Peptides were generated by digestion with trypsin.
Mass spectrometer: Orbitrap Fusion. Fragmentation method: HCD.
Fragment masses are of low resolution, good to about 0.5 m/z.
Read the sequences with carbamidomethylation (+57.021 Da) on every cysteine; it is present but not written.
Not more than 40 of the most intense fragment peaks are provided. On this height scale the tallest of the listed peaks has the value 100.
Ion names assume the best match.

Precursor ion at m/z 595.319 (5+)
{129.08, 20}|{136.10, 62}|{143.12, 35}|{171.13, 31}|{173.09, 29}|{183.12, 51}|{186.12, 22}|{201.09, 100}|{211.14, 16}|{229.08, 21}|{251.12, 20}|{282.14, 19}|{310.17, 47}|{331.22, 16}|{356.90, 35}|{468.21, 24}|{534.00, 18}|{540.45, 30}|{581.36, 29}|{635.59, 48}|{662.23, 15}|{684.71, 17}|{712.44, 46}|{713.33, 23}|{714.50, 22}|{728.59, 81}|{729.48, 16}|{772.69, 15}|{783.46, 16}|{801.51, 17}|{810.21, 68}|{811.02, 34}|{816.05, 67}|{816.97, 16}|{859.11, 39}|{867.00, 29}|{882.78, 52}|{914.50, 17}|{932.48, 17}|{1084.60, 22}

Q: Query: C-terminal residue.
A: Residue: lysine (K).

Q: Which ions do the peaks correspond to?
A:
| m/z | ion |
|---|---|
| 201.09 | a2 |
| 728.59 | y14++ |
| 810.21 | y15++ |
| 816.05 | y22+++ |
| 136.10 | imm Y |
| 882.78 | y24+++ |
| 635.59 | y12++ |
| 310.17 | b3-H2O |
| 712.44 | y6 |
| 859.11 | y23+++ |
| 356.90 | y6++ |
| 540.45 | y15+++ |
| 581.36 | y5 |
| 468.21 | y4 |
| 713.33 | y6 13C |
| 1084.60 | y10 |
| 229.08 | b2 |
| 129.08 | y1-H2O |
| 932.48 | y17++ |
| 684.71 | y13++ |
| 914.50 | b8 |
| 211.14 | b2-H2O |
| 331.22 | y3 |

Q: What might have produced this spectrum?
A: EVVAETERPVMLYSVGKDSAVMLHLAK (secure)

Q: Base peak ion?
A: The peak at m/z 201.09 belongs to a2, i.e. the first 2 residues (EV), charge 1+, minus CO.

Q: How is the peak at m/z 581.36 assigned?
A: Identity of m/z 581.36: y5 - the last 5 residues (LHLAK), charge 1+.

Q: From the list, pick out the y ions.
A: y3, y4, y5, y6, y10, y12, y13, y14, y15, y17, y22, y23 and y24.